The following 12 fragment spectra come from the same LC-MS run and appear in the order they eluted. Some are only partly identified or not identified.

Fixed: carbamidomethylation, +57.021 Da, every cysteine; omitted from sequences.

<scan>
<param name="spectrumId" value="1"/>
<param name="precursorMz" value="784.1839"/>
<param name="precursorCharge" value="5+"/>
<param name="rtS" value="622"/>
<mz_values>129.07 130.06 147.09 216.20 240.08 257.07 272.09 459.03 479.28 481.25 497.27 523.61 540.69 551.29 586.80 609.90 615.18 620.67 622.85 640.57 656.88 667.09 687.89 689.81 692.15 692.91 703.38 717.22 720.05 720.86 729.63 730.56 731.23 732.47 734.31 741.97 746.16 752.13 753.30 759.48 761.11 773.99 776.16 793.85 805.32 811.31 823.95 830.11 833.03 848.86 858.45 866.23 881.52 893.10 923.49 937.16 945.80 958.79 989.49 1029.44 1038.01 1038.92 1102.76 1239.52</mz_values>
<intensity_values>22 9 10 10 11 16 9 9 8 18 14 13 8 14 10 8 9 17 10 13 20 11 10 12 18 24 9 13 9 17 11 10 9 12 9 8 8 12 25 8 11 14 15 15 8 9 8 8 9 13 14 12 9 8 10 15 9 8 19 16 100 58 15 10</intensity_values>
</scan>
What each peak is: y2 272.09; y4 497.27; y6 753.30; y7 881.52; y17^2+ 989.49; y18^2+ 1038.01; b7 717.22; b10^2+ 551.29; b11^2+ 586.80; b15^2+ 793.85; y4-H2O 479.28; b17^3+ or b12^2+ 615.18
Candidates, best first:
- DASRN[Deamidated]GDKQQAGTQQQQPSQVQQQQAAQQQQPKPR | 90%
Species: Drosophila melanogaster | Neutral mass: 3915.883 Da

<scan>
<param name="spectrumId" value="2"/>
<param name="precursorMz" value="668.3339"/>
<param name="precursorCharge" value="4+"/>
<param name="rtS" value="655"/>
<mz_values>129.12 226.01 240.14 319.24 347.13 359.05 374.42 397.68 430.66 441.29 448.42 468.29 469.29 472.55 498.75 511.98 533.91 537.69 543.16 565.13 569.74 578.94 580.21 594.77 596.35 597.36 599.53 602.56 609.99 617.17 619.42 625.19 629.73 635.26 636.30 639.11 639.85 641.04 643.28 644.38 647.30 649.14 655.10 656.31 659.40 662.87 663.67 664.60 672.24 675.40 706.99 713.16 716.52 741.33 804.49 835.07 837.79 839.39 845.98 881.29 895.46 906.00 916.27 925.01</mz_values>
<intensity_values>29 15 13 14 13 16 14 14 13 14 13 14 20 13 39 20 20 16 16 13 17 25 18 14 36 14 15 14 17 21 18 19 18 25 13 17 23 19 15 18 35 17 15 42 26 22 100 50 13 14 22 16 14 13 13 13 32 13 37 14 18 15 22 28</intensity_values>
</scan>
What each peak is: y3 319.24; y5 543.16; y6 656.31; y17^2+ 837.79; b4 468.29; b5 596.35; b8^2+ 441.29; b9^2+ 498.75; b6-H2O 675.40; y18^2+ or y8-NH3 895.46; b5 M+1 597.36
Candidates, best first:
- RVVLKPTSN[Deamidated]GSSSSGGDQQQLSHSGR | 40%
Neutral mass: 2669.306 Da

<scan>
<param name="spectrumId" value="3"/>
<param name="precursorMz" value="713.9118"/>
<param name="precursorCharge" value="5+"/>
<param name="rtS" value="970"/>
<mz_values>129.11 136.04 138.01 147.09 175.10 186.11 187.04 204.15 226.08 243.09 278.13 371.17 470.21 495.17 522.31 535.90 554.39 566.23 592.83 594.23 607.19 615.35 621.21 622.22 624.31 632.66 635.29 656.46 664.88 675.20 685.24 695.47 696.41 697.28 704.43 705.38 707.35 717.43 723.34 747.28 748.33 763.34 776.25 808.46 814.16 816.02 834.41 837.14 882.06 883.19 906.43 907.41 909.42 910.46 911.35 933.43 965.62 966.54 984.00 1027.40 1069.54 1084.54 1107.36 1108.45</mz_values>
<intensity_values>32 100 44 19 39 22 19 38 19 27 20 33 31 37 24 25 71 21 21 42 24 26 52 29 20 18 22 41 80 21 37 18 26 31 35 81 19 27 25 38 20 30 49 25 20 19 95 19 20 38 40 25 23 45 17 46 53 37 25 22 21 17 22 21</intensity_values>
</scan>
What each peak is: y1 175.10; y10 1107.36; y12^2+ 704.43; y15^2+ 882.06; y16^2+ 910.46; y17^2+ 984.00; y17^3+ 656.46; y19^2+ 1084.54; y20^3+ 747.28; y21^3+ 776.25; y24^3+ 906.43; b2 243.09; b3 371.17; b4 470.21; b6 685.24; b2-NH3 226.08; y22^3+ or b21-H2O^3+ 814.16; Imm-Y 136.04
Candidates, best first:
- NQQVQSYNYNSANSFGMHSYHPQGNHMNPGR via the M+1 peak | 95%
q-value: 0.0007 | Species: Drosophila melanogaster | Neutral mass: 3564.523 Da (M+1 peak)

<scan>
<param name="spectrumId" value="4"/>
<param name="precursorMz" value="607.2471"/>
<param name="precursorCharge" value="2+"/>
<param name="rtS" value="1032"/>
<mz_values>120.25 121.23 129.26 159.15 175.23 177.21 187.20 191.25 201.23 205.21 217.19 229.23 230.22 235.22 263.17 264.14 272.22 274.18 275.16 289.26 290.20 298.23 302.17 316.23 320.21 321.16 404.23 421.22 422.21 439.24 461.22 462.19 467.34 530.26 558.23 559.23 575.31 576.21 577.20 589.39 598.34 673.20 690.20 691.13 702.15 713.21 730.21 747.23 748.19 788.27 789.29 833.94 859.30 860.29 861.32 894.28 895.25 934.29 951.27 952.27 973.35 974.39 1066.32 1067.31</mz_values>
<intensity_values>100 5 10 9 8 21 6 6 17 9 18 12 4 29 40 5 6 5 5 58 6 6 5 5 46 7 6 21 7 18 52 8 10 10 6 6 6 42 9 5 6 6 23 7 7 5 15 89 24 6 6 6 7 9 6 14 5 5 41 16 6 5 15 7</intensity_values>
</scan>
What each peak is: y1 175.23; y2 289.26; y3 404.23; y4 461.22; y5 576.21; y6 690.20; y7 747.23; y8 894.28; y9 951.27; y10 1066.32; b2 263.17; b3 320.21; y2-NH3 272.22; y5-H2O 558.23; y6-NH3 673.20; y7-NH3 730.21; y9-NH3 934.29; b3-H2O 302.17; a2 235.22; a4 439.24; b4 or y9-H2O^2+ 467.34; parent-H2O^2+ 598.34; y4 M+1 462.19; y5 M+1 577.20; y6 M+1 691.13; y7 M+1 748.19; y8 M+1 895.25; y9 M+1 952.27; y10 M+1 1067.31
Candidates, best first:
- FDGFGNN[Deamidated]GDNR | 95%
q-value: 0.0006 | Species: Drosophila melanogaster | Neutral mass: 1212.480 Da

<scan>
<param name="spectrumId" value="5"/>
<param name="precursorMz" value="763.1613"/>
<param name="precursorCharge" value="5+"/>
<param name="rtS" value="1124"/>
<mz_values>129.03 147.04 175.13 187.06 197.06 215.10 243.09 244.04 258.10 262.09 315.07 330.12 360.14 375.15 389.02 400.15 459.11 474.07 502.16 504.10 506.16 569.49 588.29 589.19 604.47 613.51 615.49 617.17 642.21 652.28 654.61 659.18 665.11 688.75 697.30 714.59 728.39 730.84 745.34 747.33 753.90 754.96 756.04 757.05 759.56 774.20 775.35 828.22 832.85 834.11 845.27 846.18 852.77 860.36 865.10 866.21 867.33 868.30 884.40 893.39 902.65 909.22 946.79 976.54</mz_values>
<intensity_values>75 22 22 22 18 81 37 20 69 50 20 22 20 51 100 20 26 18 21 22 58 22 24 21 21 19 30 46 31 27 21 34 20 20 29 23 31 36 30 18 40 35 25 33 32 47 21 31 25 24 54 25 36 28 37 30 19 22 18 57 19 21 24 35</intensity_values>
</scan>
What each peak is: y1 175.13; y3 459.11; y4 588.29; y5 659.18; y5^2+ 330.12; y6 774.20; y7 845.27; y15^2+ 852.77; y25^3+ 976.54; b2 243.09; b8 884.40; b6-H2O 652.28; a2 215.10; y6 M+1 775.35; y7 M+1 846.18
Candidates, best first:
- EIIEGKVDPAEEKPQWKEPESSTDNEADAEHFR via the M+1 peak | 90%
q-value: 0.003 | Species: Drosophila melanogaster | Neutral mass: 3810.770 Da (M+1 peak)

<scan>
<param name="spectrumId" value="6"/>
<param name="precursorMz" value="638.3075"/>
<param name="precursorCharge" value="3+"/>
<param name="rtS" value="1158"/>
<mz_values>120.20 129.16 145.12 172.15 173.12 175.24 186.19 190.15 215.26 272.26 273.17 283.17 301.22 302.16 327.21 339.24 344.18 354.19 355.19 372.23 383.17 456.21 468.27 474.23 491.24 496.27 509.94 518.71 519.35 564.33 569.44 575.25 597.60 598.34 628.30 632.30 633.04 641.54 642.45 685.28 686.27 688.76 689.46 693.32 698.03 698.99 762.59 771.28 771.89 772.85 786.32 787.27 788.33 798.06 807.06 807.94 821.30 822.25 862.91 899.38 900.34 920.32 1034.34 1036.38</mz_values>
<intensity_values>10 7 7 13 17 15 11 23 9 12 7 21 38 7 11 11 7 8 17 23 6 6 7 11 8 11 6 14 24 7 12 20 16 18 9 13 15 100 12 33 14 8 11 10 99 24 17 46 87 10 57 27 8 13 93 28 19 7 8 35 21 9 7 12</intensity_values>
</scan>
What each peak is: y1 175.24; y6 628.30; y7 685.28; y8 786.32; y10 1036.38; y10^2+ 518.71; y11^2+ 569.44; y13^2+ 641.54; y14^2+ 698.03; y15^2+ 771.28; y16^2+ 807.06; b2 173.12; b3 301.22; b4 372.23; b5 519.35; b6 632.30; b11^2+ 564.33; y4-H2O 496.27; y10-H2O^2+ 509.94; b3-H2O 283.17; b4-H2O 354.19; b4-NH3 355.19; a2 145.12; a4 344.18; y9 or y18^2+ 899.38; Imm-F 120.20; y7 M+1 686.27; y8 M+1 787.27
Candidates, best first:
- N[Deamidated]GQAFLSGTHLTGGGAMHR | 95%
Species: Drosophila melanogaster | Neutral mass: 1911.901 Da

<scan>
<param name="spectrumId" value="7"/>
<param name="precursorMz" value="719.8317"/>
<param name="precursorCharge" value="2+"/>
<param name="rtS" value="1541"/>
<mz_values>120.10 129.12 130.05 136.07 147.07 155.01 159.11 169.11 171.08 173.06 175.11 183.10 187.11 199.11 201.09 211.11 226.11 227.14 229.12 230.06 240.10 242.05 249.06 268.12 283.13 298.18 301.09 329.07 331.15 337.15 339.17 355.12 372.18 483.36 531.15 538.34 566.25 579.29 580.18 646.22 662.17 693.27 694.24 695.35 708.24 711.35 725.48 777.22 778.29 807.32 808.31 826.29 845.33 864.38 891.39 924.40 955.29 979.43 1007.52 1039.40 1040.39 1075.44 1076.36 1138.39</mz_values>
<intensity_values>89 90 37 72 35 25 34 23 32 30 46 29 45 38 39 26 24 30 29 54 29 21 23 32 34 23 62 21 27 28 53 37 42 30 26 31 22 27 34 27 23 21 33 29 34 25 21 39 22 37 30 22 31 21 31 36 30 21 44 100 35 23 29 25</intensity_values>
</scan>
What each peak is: y1 147.07; y3 331.15; y5 531.15; y6 646.22; y7 777.22; y8 924.40; y9 1039.40; y10 1138.39; b2 187.11; b3 301.09; b6 662.17; b9 979.43; y1-H2O 129.12; y2-H2O 242.05; b2-H2O 169.11; b3-H2O 283.13; a2 159.11; a4 372.18; Imm-F 120.10; y7 M+1 778.29; y9 M+1 1040.39
Candidates, best first:
- AN[Deamidated]NVDFMDAEALK | 90%
- ANN[Deamidated]VDFMDAEALK | 10%
The doubt is over which residue is modified.
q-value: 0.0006 | Species: Drosophila melanogaster | Neutral mass: 1437.649 Da

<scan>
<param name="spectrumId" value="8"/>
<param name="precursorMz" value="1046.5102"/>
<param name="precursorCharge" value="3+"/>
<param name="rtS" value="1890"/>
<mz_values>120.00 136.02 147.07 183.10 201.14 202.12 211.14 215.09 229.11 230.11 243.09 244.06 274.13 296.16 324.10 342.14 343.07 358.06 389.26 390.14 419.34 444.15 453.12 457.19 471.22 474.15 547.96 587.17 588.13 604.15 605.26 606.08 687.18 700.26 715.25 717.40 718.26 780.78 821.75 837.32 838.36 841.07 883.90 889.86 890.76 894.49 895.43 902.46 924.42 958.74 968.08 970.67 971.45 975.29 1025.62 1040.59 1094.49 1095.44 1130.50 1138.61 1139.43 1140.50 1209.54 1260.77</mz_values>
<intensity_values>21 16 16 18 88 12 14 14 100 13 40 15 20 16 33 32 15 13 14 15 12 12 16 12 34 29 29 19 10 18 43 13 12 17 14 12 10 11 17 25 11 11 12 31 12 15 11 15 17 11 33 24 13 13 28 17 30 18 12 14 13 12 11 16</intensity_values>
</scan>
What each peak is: y1 147.07; y4 474.15; y5 587.17; y6 700.26; y7 837.32; y7^2+ 419.34; y8 924.42; y10 1094.49; y10^2+ 547.96; y11 1209.54; y11^2+ 605.26; y16^2+ 894.49; y17^2+ 968.08; y18^2+ 1025.62; y22^3+ 821.75; y23^2+ 1260.77; y24^3+ 889.86; y26^3+ 970.67; b2 229.11; b3 342.14; b4 471.22; b9 975.29; y4-NH3 457.19; b3-H2O 324.10; b4-H2O 453.12; a2 201.14; parent-H2O^3+ 1040.59; Imm-F 120.00; Imm-Y 136.02; y7 M+1 838.36; y10 M+1 1095.44
Candidates, best first:
- EVIEFGGENIDFDKDGYN[Deamidated]GLSHLINNVK | 98%
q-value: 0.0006 | Species: Drosophila melanogaster | Neutral mass: 3136.509 Da

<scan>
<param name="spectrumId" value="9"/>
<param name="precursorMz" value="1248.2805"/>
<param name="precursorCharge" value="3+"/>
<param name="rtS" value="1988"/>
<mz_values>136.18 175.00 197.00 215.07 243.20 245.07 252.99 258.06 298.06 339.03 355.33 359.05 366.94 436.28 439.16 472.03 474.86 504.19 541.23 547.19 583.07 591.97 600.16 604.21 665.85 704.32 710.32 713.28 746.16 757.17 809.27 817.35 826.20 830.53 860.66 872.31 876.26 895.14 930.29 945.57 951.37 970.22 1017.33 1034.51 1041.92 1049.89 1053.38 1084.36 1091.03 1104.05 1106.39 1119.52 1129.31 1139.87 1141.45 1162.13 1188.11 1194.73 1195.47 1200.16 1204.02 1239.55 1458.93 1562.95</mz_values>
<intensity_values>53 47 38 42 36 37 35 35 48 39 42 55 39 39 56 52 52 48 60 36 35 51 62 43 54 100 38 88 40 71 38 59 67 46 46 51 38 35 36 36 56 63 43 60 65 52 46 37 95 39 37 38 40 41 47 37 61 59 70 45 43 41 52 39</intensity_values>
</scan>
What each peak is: y1 175.00; y6 704.32; y8 876.26; y10 1119.52; y21^2+ 1194.73; y26^2+ 1458.93; b2 243.20; b5 600.16; b6 713.28; b18^2+ 1034.51; b20^2+ 1139.87; b21^2+ 1204.02; a2 215.07
Candidates, best first:
- ELLDELIAEAEKPDQEKDIVQSEENATTEALDR via the M+1 peak | 65%
Neutral mass: 3741.820 Da (M+1 peak)

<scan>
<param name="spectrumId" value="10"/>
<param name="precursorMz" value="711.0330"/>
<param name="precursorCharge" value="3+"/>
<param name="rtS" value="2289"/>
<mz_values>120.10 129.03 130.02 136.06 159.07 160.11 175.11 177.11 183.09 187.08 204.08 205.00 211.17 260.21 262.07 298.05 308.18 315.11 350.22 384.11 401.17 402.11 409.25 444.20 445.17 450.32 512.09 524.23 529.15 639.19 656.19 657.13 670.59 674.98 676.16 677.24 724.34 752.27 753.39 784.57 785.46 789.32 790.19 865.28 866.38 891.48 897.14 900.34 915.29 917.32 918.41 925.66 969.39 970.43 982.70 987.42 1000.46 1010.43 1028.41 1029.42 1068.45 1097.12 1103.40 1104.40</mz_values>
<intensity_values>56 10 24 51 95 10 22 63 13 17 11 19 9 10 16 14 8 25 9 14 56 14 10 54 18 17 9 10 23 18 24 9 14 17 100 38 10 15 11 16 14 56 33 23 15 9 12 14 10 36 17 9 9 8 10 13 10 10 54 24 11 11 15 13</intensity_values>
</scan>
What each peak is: y1 175.11; y3 401.17; y4 529.15; y5 676.16; y6 789.32; y7 917.32; y8 1103.40; b3 308.18; b7 752.27; b8 865.28; b9 1028.41; y3-NH3 384.11; y4-NH3 512.09; y7-NH3 900.34; b9-H2O 1010.43; a2 183.09; b2 or b4^2+ 211.17; Imm-F 120.10; Imm-Y 136.06; Imm-W 159.07; y3 M+1 402.11; y5 M+1 677.24; y6 M+1 790.19; b8 M+1 866.38; y7 M+1 918.41; b9 M+1 1029.42; y8 M+1 1104.40
Candidates, best first:
- LPPLTN[Deamidated]DLYWQIFQPER | 90%
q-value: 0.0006 | Species: Drosophila melanogaster | Neutral mass: 2130.077 Da

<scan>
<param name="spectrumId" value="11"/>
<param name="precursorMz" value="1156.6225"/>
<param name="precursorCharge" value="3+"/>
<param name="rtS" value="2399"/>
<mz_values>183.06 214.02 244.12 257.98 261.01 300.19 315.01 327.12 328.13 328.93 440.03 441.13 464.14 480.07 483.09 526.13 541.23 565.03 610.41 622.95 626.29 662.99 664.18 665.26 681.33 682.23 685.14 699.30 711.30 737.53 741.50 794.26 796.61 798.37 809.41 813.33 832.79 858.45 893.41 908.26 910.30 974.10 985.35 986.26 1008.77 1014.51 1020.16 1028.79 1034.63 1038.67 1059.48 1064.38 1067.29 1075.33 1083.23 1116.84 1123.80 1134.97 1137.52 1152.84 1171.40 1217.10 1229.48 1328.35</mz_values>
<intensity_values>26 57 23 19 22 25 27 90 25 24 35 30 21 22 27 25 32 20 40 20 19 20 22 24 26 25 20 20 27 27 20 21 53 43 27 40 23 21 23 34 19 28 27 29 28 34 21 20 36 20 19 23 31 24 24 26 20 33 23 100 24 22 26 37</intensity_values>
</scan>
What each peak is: y8 908.26; y18^2+ 985.35; y19^2+ 1034.63; y24^2+ 1328.35; b2 214.02; b3 327.12; b5 541.23; b7 699.30; b7-H2O 681.33
Candidates, best first:
- NVLITSALPYVNNVPHLGNIIGCVLSADIYAR via the M+1 peak | 80%
Neutral mass: 3466.846 Da (M+1 peak)

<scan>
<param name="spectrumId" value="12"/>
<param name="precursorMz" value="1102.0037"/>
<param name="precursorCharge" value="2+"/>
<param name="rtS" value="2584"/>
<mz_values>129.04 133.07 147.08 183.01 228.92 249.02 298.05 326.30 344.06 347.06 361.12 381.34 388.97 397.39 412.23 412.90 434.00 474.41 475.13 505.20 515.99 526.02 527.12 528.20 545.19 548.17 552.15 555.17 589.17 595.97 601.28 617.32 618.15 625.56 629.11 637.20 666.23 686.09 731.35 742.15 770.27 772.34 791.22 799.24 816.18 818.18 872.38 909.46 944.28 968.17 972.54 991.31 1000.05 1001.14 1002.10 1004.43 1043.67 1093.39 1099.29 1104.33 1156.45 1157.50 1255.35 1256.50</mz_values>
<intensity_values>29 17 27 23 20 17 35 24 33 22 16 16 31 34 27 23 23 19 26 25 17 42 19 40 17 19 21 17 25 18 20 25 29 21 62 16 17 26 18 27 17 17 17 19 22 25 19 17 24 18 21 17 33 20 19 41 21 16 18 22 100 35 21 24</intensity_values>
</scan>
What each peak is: y1 147.08; y3 397.39; y4 528.20; y6 742.15; y8 1000.05; y9 1099.29; y10 1156.45; y11 1255.35; b2 228.92; b3 344.06; b5 617.32; b10 1104.33; y1-H2O 129.04; b6-NH3 731.35; b7-NH3 818.18; a5 589.17; y8 M+1 1001.14; y10 M+1 1157.50
Candidates, best first:
- N[Deamidated]LDCIMSIVGVEEDVMYSK | 95%
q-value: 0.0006 | Species: Drosophila melanogaster | Neutral mass: 2201.993 Da

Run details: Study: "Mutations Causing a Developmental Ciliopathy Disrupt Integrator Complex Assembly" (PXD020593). Species in the dataset: Drosophila melanogaster and Homo sapiens. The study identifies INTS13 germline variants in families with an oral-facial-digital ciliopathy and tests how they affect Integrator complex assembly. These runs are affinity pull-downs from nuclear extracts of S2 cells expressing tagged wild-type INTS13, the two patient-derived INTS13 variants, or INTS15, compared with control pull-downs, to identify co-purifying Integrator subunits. Conditions of this sample: strain: S2. The peptides come from proteins digested with trypsin. The data come from Orbitrap Fusion. MS2 resolution: low (0.5 m/z tolerance).